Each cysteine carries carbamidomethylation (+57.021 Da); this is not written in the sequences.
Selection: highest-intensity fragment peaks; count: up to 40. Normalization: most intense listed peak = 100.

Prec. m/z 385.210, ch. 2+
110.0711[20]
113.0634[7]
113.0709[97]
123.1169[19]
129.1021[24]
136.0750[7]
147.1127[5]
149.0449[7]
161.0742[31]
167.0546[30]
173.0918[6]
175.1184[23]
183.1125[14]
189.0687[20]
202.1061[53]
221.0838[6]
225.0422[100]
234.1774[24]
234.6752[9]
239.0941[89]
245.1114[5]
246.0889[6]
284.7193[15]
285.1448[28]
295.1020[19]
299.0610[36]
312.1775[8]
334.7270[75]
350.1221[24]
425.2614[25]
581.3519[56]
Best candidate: GMGVLHR (confident, 98%)
PTMs: none
Chemical formula: C32H56N12O8S
Backbone bonds with an ion: 5 of 6
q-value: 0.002
Observed mass: 768.405 Da
Termini: one end was not made by the enzyme
Fragment ions:
* 110.0711 = imm H
* 161.0742 = a2
* 175.1184 = y1
* 189.0687 = b2
* 246.0889 = b3
* 312.1775 = y2
* 425.2614 = y3
* 581.3519 = y5

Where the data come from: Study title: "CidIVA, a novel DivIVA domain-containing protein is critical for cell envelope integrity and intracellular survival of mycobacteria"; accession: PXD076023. Experimental condition: organism: Mycobacterium smegmatis; material: cell lysate immunoprecipitate; treatment: anti-FLAG pull-down; time: 12 h growth. Protease for the digest: trypsin. Spectra were acquired by HCD fragmentation; the instrument was orbitrap.